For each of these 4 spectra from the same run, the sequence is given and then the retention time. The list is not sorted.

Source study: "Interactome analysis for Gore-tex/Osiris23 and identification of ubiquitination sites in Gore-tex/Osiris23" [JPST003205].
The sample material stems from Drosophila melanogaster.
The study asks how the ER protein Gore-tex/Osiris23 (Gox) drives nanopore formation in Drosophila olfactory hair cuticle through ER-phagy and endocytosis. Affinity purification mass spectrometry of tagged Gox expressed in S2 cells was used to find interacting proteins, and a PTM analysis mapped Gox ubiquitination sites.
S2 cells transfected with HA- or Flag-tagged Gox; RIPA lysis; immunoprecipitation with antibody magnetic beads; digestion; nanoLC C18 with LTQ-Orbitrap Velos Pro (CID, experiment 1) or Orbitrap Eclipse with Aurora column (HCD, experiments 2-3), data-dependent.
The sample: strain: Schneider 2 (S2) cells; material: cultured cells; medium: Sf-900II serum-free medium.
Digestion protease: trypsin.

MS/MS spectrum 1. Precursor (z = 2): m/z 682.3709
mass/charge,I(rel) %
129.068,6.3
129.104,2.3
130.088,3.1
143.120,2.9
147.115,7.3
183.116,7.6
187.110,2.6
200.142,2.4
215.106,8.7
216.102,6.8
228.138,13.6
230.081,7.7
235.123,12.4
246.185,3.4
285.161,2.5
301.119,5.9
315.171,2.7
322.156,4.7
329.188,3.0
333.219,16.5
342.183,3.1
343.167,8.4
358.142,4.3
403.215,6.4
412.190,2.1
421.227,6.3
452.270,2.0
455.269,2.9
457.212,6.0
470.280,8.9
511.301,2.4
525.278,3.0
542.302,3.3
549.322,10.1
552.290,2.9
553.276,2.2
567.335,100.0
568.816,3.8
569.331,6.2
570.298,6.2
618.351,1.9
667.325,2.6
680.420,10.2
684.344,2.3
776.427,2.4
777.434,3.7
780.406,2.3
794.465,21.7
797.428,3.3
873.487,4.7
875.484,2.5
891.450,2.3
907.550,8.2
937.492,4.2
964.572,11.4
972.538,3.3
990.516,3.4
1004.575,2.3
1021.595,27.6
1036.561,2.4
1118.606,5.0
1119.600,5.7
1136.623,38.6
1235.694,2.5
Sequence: GAVDGGLNIPHSVK, probability 99%
Ion assignments: 129.068 -> b2, 129.104 -> y1-H2O, 130.088 -> y1-NH3, 147.115 -> y1, 187.110 -> int. SV, 200.142 -> a3, 215.106 -> int. VD, 228.138 -> b3, 230.081 -> int. DGG, 235.123 -> int. PH, 246.185 -> y2, 285.161 -> int. GLN, 315.171 -> a4, 322.156 -> int. PHS, 333.219 -> y3, 342.183 -> int. GGLN, 343.167 -> b4, 421.227 -> int. PHSV, 452.270 -> y4-H2O, 457.212 -> b6, 470.280 -> y4, 511.301 -> y10++, 542.302 -> a7, 549.322 -> y5-H2O, 552.290 -> b7-H2O, 567.335 -> y5, 568.816 -> y11++, 570.298 -> b7, 618.351 -> y12++, 680.420 -> y6, 684.344 -> b8, 777.434 -> y7-NH3, 780.406 -> b9-NH3, 794.465 -> y7, 797.428 -> b9, 907.550 -> y8, 964.572 -> y9, 1004.575 -> y10-NH3, 1021.595 -> y10, 1118.606 -> y11-H2O, 1119.600 -> y11-NH3, 1136.623 -> y11, 1235.694 -> y12
RT (min): 27.6

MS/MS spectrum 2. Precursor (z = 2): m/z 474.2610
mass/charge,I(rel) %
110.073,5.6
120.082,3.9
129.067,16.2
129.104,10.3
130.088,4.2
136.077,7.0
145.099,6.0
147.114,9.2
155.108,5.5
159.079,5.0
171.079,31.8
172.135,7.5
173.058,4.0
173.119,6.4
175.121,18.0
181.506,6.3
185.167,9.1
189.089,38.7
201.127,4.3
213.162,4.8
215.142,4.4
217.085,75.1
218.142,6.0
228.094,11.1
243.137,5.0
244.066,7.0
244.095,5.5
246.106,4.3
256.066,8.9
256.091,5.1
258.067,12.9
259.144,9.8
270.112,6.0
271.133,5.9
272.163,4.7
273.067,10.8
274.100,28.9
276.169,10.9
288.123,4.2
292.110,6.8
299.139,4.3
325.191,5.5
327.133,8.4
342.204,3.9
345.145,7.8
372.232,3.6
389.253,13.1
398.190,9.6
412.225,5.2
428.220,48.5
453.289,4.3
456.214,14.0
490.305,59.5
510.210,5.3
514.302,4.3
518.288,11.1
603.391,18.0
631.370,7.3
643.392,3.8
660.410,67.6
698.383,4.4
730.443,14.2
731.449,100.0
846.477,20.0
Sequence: TDAGLTITR, probability 99%
Ion assignments: 129.067 -> int. AG, 175.121 -> y1, 189.089 -> a2, 215.142 -> int. LT, 217.085 -> b2, 244.095 -> int. DAG, 259.144 -> y2-NH3, 270.112 -> b3-H2O, 272.163 -> int. GLT, 276.169 -> y2, 288.123 -> b3, 327.133 -> b4-H2O, 345.145 -> b4, 372.232 -> y3-NH3, 389.253 -> y3, 490.305 -> y4, 603.391 -> y5, 660.410 -> y6, 731.449 -> y7, 846.477 -> y8
RT (min): 23.5

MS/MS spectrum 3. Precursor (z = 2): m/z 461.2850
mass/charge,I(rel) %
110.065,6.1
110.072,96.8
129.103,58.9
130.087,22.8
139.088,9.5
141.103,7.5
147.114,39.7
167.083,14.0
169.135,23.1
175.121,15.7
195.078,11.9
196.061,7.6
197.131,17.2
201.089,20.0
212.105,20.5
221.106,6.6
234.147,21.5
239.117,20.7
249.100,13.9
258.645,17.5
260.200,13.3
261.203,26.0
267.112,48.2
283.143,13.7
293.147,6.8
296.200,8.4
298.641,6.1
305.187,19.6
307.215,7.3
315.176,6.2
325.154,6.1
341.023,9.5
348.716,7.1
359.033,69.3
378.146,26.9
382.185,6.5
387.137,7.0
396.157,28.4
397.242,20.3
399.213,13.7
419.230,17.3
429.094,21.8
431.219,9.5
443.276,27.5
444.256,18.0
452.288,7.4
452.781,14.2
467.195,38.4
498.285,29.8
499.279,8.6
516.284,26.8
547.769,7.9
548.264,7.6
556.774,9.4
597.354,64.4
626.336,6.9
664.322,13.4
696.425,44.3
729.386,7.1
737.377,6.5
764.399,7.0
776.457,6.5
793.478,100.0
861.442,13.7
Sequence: KPVVVHSR, probability 99%
Ion assignments: 110.072 -> imm H, 175.121 -> y1, 296.200 -> int. PVV, 307.215 -> b3-H2O, 348.716 -> y6++, 382.185 -> y3-NH3, 397.242 -> y7++, 399.213 -> y3, 452.288 -> p-H2O++, 452.781 -> p-NH3++, 498.285 -> y4, 597.354 -> y5, 696.425 -> y6, 776.457 -> y7-NH3, 793.478 -> y7
RT (min): 10.8

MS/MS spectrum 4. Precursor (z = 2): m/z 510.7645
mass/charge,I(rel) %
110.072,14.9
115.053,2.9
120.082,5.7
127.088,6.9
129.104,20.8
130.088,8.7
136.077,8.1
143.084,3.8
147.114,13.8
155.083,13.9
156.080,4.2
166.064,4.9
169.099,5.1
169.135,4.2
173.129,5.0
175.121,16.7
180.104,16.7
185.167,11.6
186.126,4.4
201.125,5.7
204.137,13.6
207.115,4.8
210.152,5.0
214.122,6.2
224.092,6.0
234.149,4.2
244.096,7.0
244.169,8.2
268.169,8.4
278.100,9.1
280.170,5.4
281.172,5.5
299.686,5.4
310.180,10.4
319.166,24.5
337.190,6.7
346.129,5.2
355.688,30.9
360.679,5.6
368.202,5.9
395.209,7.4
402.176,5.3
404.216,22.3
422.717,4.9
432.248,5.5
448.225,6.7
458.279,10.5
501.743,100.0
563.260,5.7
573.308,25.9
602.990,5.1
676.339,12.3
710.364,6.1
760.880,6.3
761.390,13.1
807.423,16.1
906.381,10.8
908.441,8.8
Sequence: VNPHDSVPR, probability 99%
Ion assignments: 110.072 -> imm H, 175.121 -> y1, 186.126 -> a2, 214.122 -> b2, 355.688 -> y6++, 395.209 -> y7-H2O++, 404.216 -> y7++, 458.279 -> y4, 563.260 -> b5, 573.308 -> y5, 710.364 -> y6, 807.423 -> y7
RT (min): 14.5